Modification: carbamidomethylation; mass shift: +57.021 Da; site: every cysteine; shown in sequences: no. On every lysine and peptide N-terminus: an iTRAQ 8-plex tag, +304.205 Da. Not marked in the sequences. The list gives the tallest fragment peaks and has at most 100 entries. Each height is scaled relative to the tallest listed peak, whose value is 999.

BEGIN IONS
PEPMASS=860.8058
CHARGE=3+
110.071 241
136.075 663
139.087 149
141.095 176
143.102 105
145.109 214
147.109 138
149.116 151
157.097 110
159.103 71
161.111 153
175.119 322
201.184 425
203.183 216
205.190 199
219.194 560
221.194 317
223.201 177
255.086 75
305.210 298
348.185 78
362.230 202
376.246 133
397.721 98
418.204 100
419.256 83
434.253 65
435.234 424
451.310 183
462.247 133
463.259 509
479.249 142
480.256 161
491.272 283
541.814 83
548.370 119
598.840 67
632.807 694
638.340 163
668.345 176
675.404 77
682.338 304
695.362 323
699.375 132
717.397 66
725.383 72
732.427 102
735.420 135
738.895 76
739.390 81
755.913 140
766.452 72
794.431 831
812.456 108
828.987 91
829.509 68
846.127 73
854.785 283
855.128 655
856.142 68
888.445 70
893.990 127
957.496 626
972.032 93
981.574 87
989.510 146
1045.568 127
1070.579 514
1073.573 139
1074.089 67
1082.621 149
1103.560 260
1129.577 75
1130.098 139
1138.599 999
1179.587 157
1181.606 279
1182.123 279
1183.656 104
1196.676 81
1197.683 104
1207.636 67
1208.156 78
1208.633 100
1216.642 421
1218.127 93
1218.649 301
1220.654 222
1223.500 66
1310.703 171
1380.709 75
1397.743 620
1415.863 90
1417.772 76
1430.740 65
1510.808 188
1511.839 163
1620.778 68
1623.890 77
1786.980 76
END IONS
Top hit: GEFGVYLISNNTNKPYR
Conf.: very strong
Close rivals: n/a
Formula: C103[13C]14H182N30[15N]2O33
Calculated monoisotopic mass: 2579.3957 Da
Mass error: -0.1 ppm
Matched intensity: 41%
Bonds covered: 14 of 16
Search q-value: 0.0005
Source protein: NADH dehydrogenase subunit 7 (nad7, F1DGM8)
Position in protein: 340-356
Species: Phaeodactylum tricornutum
Measured neutral mass: 2579.396 Da
Order taken from the database: N13-K14, P15-Y16
Identified fragments: y1 (175.119), y3 (435.234), y5 (981.574), y6 (1082.621), y6++ (541.814), y7 (1196.676), y7++ (598.840), y8 (1310.703), y9 (1397.743), y9++ (699.375), y10 (1510.808), y10++ (755.913), y11 (1623.890), y11++ (812.456), y12 (1786.980), y12++ (893.990), y14++ (972.032), y15++ (1045.568), b1 (362.230), b2 (491.272), b3 (638.340), b4 (695.362), b5 (794.431), b6 (957.496), b7 (1070.579), b8 (1183.656), b14++ (1073.573), y3-NH3 (418.204), y9-NH3 (1380.709), prec-NH3+++ (855.128), immonium Y (136.075), intact tag (305.210), y7 isotope (1197.683)

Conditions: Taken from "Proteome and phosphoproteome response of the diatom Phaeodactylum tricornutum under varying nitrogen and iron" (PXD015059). Taxon: Phaeodactylum tricornutum. Sample details: material: cells. Protease used: trypsin. Run on LTQ Orbitrap Velos.